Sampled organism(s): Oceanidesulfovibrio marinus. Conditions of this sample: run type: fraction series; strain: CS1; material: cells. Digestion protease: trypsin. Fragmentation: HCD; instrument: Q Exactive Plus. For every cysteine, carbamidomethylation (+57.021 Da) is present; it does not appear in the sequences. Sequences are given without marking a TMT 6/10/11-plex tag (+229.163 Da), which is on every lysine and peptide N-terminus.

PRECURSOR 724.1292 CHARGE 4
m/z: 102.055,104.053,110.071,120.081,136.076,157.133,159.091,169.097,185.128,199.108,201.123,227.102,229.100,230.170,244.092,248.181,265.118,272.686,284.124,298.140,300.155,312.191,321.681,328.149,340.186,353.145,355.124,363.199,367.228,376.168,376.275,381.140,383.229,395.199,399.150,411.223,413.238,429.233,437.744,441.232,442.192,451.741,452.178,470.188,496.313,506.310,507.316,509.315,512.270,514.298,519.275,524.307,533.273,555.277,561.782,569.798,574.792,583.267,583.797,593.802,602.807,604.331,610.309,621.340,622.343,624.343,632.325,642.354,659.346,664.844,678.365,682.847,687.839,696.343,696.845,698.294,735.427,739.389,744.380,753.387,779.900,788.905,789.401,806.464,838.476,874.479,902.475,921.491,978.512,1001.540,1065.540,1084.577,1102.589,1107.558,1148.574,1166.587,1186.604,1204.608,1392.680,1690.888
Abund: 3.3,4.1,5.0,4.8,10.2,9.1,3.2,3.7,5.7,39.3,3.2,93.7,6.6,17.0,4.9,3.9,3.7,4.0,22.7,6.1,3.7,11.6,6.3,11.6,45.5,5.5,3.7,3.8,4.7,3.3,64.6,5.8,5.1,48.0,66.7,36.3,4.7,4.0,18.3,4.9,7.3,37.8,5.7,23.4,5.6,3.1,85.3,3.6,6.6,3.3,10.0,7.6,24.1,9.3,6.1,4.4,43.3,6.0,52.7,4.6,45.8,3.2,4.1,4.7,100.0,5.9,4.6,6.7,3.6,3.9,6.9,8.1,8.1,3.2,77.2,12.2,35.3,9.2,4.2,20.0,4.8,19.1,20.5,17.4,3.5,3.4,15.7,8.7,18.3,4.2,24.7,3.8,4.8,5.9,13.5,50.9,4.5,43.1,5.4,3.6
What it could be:
1. HFQM[+15.9949]IYTPEIALPEGDALDMK (0.99)
Elemental formula: C125[13C]8H207N27[15N]2O38S2 | Error: +2.4 ppm | From protein: DUF4198 domain-containing protein (DQK91_18590, A0A6P1ZCS2) | Location: 21-41 | Species: Oceanidesulfovibrio marinus | Measured neutral mass: 2892.488 Da | Order not shown by the fragments: none
Peak labels: 376.28 -> y1 | 507.32 -> y2 | 622.34 -> y3 | 735.43 -> y4 | 806.46 -> y5 | 921.49 -> y6 | 978.51 -> y7 | 1107.56 -> y8 | 1204.61 -> y9 | 602.81 -> y9²⁺ | 659.35 -> y10²⁺ | 367.23 -> b1 | 514.30 -> b2 | 642.35 -> b3 | 321.68 -> b3²⁺ | 395.20 -> b4²⁺ | 902.48 -> b5 | 451.74 -> b5²⁺ | 1065.54 -> b6 | 533.27 -> b6²⁺ | 1166.59 -> b7 | 583.80 -> b7²⁺ | 632.33 -> b8²⁺ | 1392.68 -> b9 | 696.85 -> b9²⁺ | 753.39 -> b10²⁺ | 788.91 -> b11²⁺ | 604.33 -> y3-H2O | 1186.60 -> y9-H2O | 593.80 -> y9-H2O²⁺ | 624.34 -> b3-H2O | 838.48 -> b5-CH4SO | 1001.54 -> b6-CH4SO | 1102.59 -> b7-CH4SO | 1148.57 -> b7-H2O | 574.79 -> b7-H2O²⁺ | 687.84 -> b9-H2O²⁺ | 744.38 -> b10-H2O²⁺ | 779.90 -> b11-H2O²⁺ | 874.48 -> a5 | 157.13 -> IA-CO internal | 185.13 -> IA internal | 199.11 -> TP internal | 227.10 -> PE internal | 244.09 -> GDA internal | 265.12 -> YT internal | 284.12 -> PEG internal | 300.16 -> DAL internal | 328.15 -> TPE internal | 340.19 -> PEI internal | 399.15 -> PEGD internal | 411.22 -> PEIA internal | 441.23 -> TPEI internal | 470.19 -> PEGDA internal | 524.31 -> PEIAL internal | 102.06 -> E immonium | 104.05 -> M immonium | 110.07 -> H immonium | 120.08 -> F immonium | 136.08 -> Y immonium | 230.17 -> cleaved tag | 789.40 -> b11²⁺ iso1